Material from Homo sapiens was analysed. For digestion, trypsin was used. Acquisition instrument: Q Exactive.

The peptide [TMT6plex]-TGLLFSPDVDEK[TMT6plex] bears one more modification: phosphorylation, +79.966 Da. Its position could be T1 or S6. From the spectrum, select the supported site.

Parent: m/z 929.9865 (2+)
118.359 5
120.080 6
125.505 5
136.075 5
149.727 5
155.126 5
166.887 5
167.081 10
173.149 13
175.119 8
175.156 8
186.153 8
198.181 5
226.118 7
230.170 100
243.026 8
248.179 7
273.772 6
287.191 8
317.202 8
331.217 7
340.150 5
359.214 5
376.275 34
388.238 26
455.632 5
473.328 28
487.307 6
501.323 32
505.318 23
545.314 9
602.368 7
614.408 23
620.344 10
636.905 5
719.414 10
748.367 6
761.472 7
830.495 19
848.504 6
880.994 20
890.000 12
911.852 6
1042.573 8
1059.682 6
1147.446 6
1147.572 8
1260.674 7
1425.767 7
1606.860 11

The peptide is [TMT6plex]-TGLLFS[Phospho]PDVDEK[TMT6plex], with the modification on S6. With the modification on S6 there is a fit to b2 at 388.238, b3 at 501.323 and b4 at 614.408; with it on T1 there is not.

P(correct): 0.99
Fragment annotation:
y1: 376.275
y2: 505.318
y3: 620.344
y4: 719.414
b1: 331.217
b2: 388.238
b3: 501.323
b4: 614.408
b5: 761.472
y2-H2O: 487.307
y8-H3PO4: 1147.572
y9-H3PO4: 1260.674
b6-H3PO4: 830.495
b8-H3PO4: 1042.573
a3: 473.328
precursor-H3PO4++: 880.994
imm(F): 120.080
tag ion: 230.170